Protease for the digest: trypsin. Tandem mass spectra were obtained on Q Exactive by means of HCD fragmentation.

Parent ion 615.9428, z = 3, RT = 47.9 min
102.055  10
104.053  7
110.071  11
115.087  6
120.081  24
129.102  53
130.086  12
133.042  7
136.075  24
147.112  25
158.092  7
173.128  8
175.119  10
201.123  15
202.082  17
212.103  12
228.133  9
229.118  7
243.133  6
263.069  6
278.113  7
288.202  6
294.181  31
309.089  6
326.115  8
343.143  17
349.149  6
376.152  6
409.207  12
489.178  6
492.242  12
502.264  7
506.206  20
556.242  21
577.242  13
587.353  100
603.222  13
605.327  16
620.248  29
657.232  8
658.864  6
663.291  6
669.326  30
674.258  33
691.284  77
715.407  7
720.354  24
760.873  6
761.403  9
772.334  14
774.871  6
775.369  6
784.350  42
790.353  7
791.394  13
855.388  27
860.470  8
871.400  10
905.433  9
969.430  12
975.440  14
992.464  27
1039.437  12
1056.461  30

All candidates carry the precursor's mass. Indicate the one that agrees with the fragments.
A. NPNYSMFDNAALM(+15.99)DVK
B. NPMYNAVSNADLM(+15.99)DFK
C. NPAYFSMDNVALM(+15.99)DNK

Best fit: B
The number of matched b and y ions is 3 for A, 15 for B and 2 for C.

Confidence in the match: very high
Peaks accounted for: 147.112 y1, 294.181 y2, 409.207 y3, 556.242 y4, 669.326 y5, 784.350 y6, 855.388 y7, 969.430 y8, 1056.461 y9, 212.103 b2, 343.143 b3, 506.206 b4, 620.248 b5, 691.284 b6, 790.353 b7, 129.102 y1-H2O, 130.086 y1-NH3, 492.242 y4-CH4SO, 605.327 y5-CH4SO, 720.354 y6-CH4SO, 791.394 y7-CH4SO, 905.433 y8-CH4SO, 992.464 y9-CH4SO, 1039.437 y9-NH3, 326.115 b3-NH3, 489.178 b4-NH3, 603.222 b5-NH3, 674.258 b6-NH3, 663.291 a6, 201.123 internal DL-CO, 202.082 internal SN, 229.118 internal DL, 263.069 internal M(+15.99)D, 278.113 internal YN, 349.149 internal YNA, 376.152 internal DLM(+15.99), 577.242 internal PMYNA, 104.053 Imm-M, 120.081 Imm-F, 136.075 Imm-Y